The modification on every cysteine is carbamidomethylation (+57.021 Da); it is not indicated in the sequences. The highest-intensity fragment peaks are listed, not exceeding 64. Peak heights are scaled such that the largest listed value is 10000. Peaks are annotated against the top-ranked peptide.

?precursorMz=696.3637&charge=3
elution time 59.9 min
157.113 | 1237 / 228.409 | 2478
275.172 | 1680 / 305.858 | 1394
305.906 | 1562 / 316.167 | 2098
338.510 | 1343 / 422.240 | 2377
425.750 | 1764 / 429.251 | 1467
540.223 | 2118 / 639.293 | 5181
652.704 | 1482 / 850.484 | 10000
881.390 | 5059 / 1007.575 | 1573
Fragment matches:
| m/z | ion |
|---|---|
| 275.172 | y3+ |
| 422.240 | y4+ |
| 850.484 | y8+ |
| 425.750 | y8++ |
| 540.223 | b5+ |
| 639.293 | b6+ |
| 881.390 | b9+ |
| 316.167 | internal PFA |
| 429.251 | internal PFAI |
Candidates, best first:
- EHAMAVQGGVTGVPFAIFAGK, 0.90
Mods: none
Chemical formula: C95H147N25O26S
Theoretical neutral mass: 2086.0670 Da
Precursor mass error: +1.1 ppm
Cleavages seen: 6 of 20
Protein: FrnE protein (CCNA_01919, A0A0H3C932)
Protein positions: 172-192
Taxon: Caulobacter vibrioides
Measured neutral mass: 2086.069 Da

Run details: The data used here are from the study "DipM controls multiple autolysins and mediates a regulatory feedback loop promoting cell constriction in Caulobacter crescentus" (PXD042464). Derived from Caulobacter vibrioides. Sample conditions: strain: NA1000 derivative; material: cells; extract: anti-FLAG co-immunoprecipitation after formaldehyde crosslinking. Enzymatic digestion was performed using trypsin. MS2 spectra: HCD, acquired on Q Exactive Plus.